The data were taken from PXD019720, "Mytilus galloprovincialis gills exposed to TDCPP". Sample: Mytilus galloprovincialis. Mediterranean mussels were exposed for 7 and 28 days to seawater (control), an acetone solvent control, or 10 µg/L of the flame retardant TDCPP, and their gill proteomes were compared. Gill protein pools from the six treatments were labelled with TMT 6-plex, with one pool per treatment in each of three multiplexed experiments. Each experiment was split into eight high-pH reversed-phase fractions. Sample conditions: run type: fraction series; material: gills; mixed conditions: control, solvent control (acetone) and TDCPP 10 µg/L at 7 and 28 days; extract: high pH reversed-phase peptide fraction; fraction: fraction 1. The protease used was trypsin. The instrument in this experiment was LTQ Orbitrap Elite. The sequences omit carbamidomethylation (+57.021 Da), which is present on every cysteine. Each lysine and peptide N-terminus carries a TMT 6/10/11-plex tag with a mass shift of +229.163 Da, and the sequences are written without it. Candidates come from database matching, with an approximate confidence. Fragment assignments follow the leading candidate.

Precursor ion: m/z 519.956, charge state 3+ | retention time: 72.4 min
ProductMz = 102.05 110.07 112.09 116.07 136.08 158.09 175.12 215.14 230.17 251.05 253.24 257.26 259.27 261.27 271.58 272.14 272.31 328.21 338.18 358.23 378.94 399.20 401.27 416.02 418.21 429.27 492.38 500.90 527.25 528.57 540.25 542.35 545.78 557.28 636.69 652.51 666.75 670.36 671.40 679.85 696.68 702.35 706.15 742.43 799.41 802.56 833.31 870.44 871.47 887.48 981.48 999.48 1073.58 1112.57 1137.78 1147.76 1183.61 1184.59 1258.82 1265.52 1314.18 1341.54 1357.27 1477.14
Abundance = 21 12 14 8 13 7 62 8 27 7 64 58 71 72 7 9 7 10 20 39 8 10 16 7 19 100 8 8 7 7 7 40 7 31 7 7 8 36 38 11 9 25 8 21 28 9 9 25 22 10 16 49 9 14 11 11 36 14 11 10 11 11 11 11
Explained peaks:
| m/z | ion |
|---|---|
| 175.12 | y1 +R |
| 418.21 | y3 +NE |
| 887.48 | y7 |
| 358.23 | b1 +Q |
| 429.27 | b2 +A |
| 542.35 | b3 +I |
| 671.40 | b4 +E |
| 742.43 | b5 +A |
| 871.47 | b6 +E |
| 158.09 | y1-NH3 |
| 557.28 | y4-NH3 |
| 670.36 | y5-NH3 |
| 799.41 | y6-NH3 |
| 870.44 | y7-NH3 |
| 999.48 | y8-NH3 |
| 1112.57 | y9-NH3 |
| 1183.61 | y10-NH3 |
| 401.27 | a2 |
| 102.05 | imm E |
| 112.09 | imm R-NH3 |
| 230.17 | tag ion |
Sequences that fit:
1) QAIEAEIRNER - secure
Modifications: only the fixed ones; Theoretical neutral mass: 1556.8474 Da; Cleavages seen: 8 of 10; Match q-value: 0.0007; Protein match: Transitional endoplasmic reticulum ATPase (MGAL_10B073396, A0A8B6DJV9); Taxon: Mytilus galloprovincialis; Observed mass: 1556.846 Da